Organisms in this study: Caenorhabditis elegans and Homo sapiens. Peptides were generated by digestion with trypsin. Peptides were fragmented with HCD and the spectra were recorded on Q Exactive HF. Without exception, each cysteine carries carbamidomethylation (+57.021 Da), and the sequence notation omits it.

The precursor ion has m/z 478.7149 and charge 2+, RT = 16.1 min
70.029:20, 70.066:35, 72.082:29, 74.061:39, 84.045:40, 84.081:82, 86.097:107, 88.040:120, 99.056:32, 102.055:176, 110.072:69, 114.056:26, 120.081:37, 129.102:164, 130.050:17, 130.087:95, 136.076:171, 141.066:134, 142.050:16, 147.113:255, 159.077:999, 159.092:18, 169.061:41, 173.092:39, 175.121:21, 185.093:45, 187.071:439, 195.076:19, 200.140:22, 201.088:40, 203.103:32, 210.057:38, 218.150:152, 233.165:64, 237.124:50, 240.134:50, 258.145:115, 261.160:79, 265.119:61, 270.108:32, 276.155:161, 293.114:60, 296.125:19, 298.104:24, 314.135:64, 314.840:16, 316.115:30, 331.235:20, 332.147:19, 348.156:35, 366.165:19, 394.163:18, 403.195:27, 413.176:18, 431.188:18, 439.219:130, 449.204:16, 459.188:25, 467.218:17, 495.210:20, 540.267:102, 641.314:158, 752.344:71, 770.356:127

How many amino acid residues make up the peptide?
Length: 8 residues.

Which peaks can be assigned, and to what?
147.11 y1, 276.16 y2, 439.22 y3, 540.27 y4, 641.31 y5, 770.36 y6, 187.07 b2, 316.12 b3, 129.10 y1-H2O, 130.09 y1-NH3, 258.15 y2-H2O, 752.34 y6-H2O, 169.06 b2-H2O, 298.10 b3-H2O, 88.04 a1, 159.08 a2, 173.09 int. AE-CO, 185.09 int. TT-H2O, 201.09 int. AE, 203.10 int. TT, 237.12 int. TY-CO, 265.12 int. TY, 293.11 int. YE, 314.14 int. ETT-H2O, 332.15 int. ETT, 348.16 int. TTY-H2O, 366.17 int. TTY, 394.16 int. TYE, 495.21 int. ETTY, 74.06 imm. T, 84.05 imm. E-H2O, 84.08 imm. K-NH3, 102.06 imm. E, 136.08 imm. Y

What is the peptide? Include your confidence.
DAETTYEK
Reliability: 99%
Also possible: none

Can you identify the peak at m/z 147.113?
m/z 147.113 = y1; the last residue (K), charge 1+.

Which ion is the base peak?
m/z 159.077, ion a2, the first 2 residues (DA), charge 1+, minus CO.